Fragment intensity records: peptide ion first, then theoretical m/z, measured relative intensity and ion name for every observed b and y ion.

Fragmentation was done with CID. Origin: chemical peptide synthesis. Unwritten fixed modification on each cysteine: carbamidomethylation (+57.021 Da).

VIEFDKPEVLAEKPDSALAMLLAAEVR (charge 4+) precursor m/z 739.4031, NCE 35
273.156 0.002 <y5²⁺>
274.187 0.185 <y2>
329.698 0.026 <y6²⁺>
342.202 0.016 <b3>
386.240 0.025 <y7²⁺>
403.230 0.312 <y3>
415.226 0.005 <b7²⁺>
451.760 0.034 <y8²⁺>
474.267 0.796 <y4>
487.279 0.022 <y9²⁺>
489.271 0.012 <b4>
500.277 0.014 <b13³⁺>
529.282 0.028 <b9²⁺>
532.628 0.007 <b14³⁺>
545.304 0.971 <y5>
579.339 0.020 <y11²⁺>
595.657 0.009 <y17³⁺>
599.980 0.006 <b16³⁺>
604.298 0.042 <b5>
621.342 0.057 <b11²⁺>
623.660 0.035 <b17³⁺>
633.352 0.016 <y18³⁺>
658.388 0.663 <y6>
666.375 0.036 <y19³⁺>
680.369 0.026 <y13²⁺>
709.389 0.025 <y20³⁺>
728.713 0.396 <b20³⁺>
728.895 0.396 <y14²⁺>
732.393 0.007 <b6>
749.911 0.028 <b13²⁺>
766.408 0.506 <b21³⁺>
771.472 0.182 <y7>
784.438 0.033 <y22³⁺>
792.943 0.004 <y15²⁺>
798.438 0.018 <b14²⁺>
822.781 0.018 <y23³⁺>
851.461 0.138 <b24³⁺>
855.951 0.021 <b15²⁺>
857.464 0.006 <y16²⁺>
892.982 0.021 <y17²⁺>
894.475 0.165 <b25³⁺>
899.467 0.012 <b16²⁺>
902.513 0.095 <y8>
914.818 0.071 <y25³⁺>
927.498 0.178 <b26³⁺>
934.986 0.212 <b17²⁺>
949.524 0.015 <y18²⁺>
952.512 0.012 <y26³⁺>
958.488 0.019 <b8>
973.550 0.038 <y9>
991.528 0.186 <b18²⁺>
1027.046 1.000 <b19²⁺>
1057.556 0.033 <b9>
1063.580 0.005 <y20²⁺>
1086.634 0.008 <y10>
1092.567 0.748 <b20²⁺>
1149.109 0.246 <b21²⁺>
1157.671 0.007 <y11>
1170.641 0.019 <b10>
1176.154 0.010 <y22²⁺>
1205.651 0.022 <b22²⁺>
1233.667 0.004 <y23²⁺>
1241.678 0.043 <b11>
1244.703 0.002 <y12>
1276.688 0.002 <b24²⁺>
1370.720 0.010 <b12>
1371.723 0.004 <y25²⁺>
1390.743 0.003 <b26²⁺>

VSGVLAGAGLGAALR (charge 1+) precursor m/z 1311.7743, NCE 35
430.277 0.121 <y4>
487.299 0.204 <y5>
527.319 0.048 <b6>
584.340 0.060 <b7>
600.383 0.059 <y6>
655.377 0.237 <b8>
657.404 0.298 <y7>
712.399 0.215 <b9>
728.441 0.154 <y8>
785.463 0.316 <y9>
825.483 0.271 <b10>
856.500 0.312 <y10>
882.504 0.200 <b11>
953.541 0.264 <b12>
969.584 0.423 <y11>
1024.579 0.036 <b13>
1068.652 0.279 <y12>
1125.674 1.000 <y13>
1137.663 0.284 <b14>
1212.706 0.198 <y14>

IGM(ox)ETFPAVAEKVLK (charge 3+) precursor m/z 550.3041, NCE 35
171.113 0.020 <b2>
244.184 0.012 <y4²⁺>
260.197 0.010 <y2>
318.148 0.026 <b3>
344.224 0.024 <y6²⁺>
359.265 0.007 <y3>
393.758 0.020 <y7²⁺>
429.276 0.015 <y8²⁺>
447.191 0.029 <b4>
477.803 0.213 <y9²⁺>
601.861 0.126 <y11²⁺>
616.403 0.031 <y5>
645.824 0.004 <b12²⁺>
666.382 0.173 <y12²⁺>
687.440 0.107 <y6>
695.307 0.083 <b6>
695.358 0.083 <b13²⁺>
739.900 0.375 <y13²⁺>
768.411 1.000 <y14²⁺>
786.508 0.039 <y7>
857.545 0.020 <y8>
863.397 0.052 <b8>
954.598 0.044 <y9>
962.465 0.010 <b9>
1033.502 0.002 <b10>
1101.667 0.005 <y10>
1162.545 0.005 <b11>
1202.714 0.001 <y11>
1290.640 0.001 <b12>
1331.757 0.001 <y12>
1389.708 0.001 <b13>

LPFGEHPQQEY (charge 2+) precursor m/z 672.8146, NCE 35
211.144 0.012 <b2>
311.124 0.015 <y2>
341.171 0.002 <b6²⁺>
358.213 0.027 <b3>
401.180 0.001 <y6²⁺>
415.234 0.010 <b4>
439.182 0.033 <y3>
453.727 0.025 <b8²⁺>
494.212 0.003 <y8²⁺>
517.756 0.154 <b9²⁺>
544.277 0.049 <b5>
567.746 0.045 <y9²⁺>
582.278 1.000 <b10²⁺>
616.273 0.395 <y10²⁺>
664.294 0.485 <y5>
681.336 0.205 <b6>
778.388 0.011 <b7>
801.353 0.037 <y6>
906.447 0.169 <b8>
930.395 0.008 <y7>
987.417 0.080 <y8>
1034.505 0.173 <b9>
1134.485 0.071 <y9>
1163.548 0.026 <b10>
1231.538 0.020 <y10>

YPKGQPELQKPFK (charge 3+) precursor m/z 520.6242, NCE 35
147.113 0.010 <y1>
147.594 0.010 <y2²⁺>
195.113 0.020 <b3²⁺>
196.121 0.001 <y3²⁺>
260.168 0.169 <y4²⁺>
261.123 0.184 <b2>
287.653 0.023 <b5²⁺>
294.181 0.229 <y2>
324.197 0.032 <y5²⁺>
336.179 0.094 <b6²⁺>
389.218 0.110 <b3>
391.234 0.685 <y3>
400.701 0.456 <b7²⁺>
445.261 0.056 <y7²⁺>
446.240 0.071 <b4>
493.787 0.710 <y8²⁺>
519.329 0.001 <y4>
521.272 0.008 <b9²⁺>
557.816 0.120 <y9²⁺>
574.298 0.384 <b5>
585.319 0.150 <b10²⁺>
586.327 0.233 <y10²⁺>
633.846 0.118 <b11²⁺>
647.388 0.420 <y5>
650.375 0.821 <y11²⁺>
671.351 0.074 <b6>
698.901 1.000 <y12²⁺>
707.380 0.833 <b12²⁺>
760.472 0.448 <y6>
800.394 0.368 <b7>
889.514 0.051 <y7>
913.478 0.197 <b8>
986.567 0.089 <y8>
1041.536 0.083 <b9>
1114.625 0.004 <y9>
1169.631 0.011 <b10>
1171.647 0.009 <y10>
1299.742 0.002 <y11>

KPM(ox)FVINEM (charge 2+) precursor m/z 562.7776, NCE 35
226.155 0.091 <b2>
279.101 0.464 <y2>
310.167 0.012 <b5²⁺>
373.190 0.074 <b3>
393.144 0.130 <y3>
423.731 0.628 <b7²⁺>
488.252 1.000 <b8²⁺>
506.228 0.194 <y4>
520.259 0.077 <b4>
605.296 0.109 <y5>
619.327 0.173 <b5>
732.411 0.406 <b6>
752.365 0.020 <y6>
846.454 0.631 <b7>
899.400 0.087 <y7>
975.497 0.404 <b8>
996.453 0.009 <y8>